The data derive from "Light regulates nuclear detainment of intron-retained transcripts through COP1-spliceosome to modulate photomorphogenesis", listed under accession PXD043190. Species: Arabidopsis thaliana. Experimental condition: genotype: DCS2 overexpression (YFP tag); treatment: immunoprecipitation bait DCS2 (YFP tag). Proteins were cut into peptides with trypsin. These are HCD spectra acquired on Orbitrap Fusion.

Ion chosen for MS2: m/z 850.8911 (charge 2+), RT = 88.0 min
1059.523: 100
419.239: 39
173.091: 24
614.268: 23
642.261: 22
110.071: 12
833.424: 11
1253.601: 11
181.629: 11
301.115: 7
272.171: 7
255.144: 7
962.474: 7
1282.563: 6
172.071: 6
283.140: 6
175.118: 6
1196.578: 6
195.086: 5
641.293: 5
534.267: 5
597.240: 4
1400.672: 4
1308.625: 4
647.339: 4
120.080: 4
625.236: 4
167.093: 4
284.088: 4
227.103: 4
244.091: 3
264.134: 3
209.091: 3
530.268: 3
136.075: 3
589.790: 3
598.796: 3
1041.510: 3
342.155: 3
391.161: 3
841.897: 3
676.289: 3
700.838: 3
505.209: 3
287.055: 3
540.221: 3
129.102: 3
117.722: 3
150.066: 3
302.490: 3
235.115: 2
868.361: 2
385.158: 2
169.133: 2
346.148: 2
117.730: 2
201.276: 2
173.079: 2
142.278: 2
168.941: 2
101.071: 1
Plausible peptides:
1) GNEFGHPEWIDFPR (0.99)
PTMs: none; Chemical formula: C79H105N21O22; Error: -3.9 ppm; Intensity explained: 78%; Cleavages seen: 12 of 13; Order not shown by the fragments: G1-N2
Interpreted peaks: y8+ 1059.523; y3+ 419.239; a6+ 614.268; b6+ 642.261; imm H 110.071; y6+ 833.424; y10+ 1253.601; b3+ 301.115; y2+ 272.171; y2-NH3+ 255.144; y7+ 962.474; b11+ 1282.563; b2+ 172.071; y1+ 175.118; y9+ 1196.578; int(GH) 195.086; int(PEWID) 641.293; y4+ 534.267; y11+ 1400.672; y5+ 647.339; imm F 120.080; b6-NH3+ 625.236; int(GH-CO) 167.093; b3-NH3+ 284.088; int(PE) 227.103; int(NE) 244.091; int(PE-H2O) 209.091; y8++ 530.268; y9-H2O++ 589.790; y9++ 598.796; y8-H2O+ 1041.510; int(FGH) 342.155; int(NEF) 391.161; parent-H2O++ 841.897; y11++ 700.838; b5+ 505.209; b8+ 868.361